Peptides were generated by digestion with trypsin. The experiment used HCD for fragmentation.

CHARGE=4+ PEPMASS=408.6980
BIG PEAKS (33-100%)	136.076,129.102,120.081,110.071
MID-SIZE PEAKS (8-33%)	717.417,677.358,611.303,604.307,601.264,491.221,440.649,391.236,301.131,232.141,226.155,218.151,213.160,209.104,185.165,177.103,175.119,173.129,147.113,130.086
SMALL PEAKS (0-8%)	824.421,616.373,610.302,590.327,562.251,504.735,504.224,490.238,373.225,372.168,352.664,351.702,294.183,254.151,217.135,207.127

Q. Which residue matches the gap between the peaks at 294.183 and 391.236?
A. The observed gap, 97.053, agrees with the residue mass of proline (P), 97.053.

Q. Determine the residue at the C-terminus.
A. Lysine (K)

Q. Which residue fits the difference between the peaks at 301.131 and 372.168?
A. The peaks are 71.037 apart, matching alanine (A) with residue mass 71.037.

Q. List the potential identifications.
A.
1. YHAHYTPHFSPFK (secure)

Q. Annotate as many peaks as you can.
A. {"147.11": "y1", "294.18": "y2", "391.24": "y3", "490.24": "y12^3", "301.13": "b2", "372.17": "b3", "504.22": "b8^2", "129.10": "y1-H2O", "130.09": "y1-NH3", "373.23": "y3-H2O", "491.22": "b4-H2O", "209.10": "int. HA", "110.07": "imm(H)", "120.08": "imm(F)", "136.08": "imm(Y)"}

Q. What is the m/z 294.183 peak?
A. That peak, m/z 294.183, is y2: the last 2 residues (FK), charge 1+.

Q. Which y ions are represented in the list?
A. y1, y2, y3 and y12.

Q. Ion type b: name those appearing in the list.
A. b2, b3 and b8.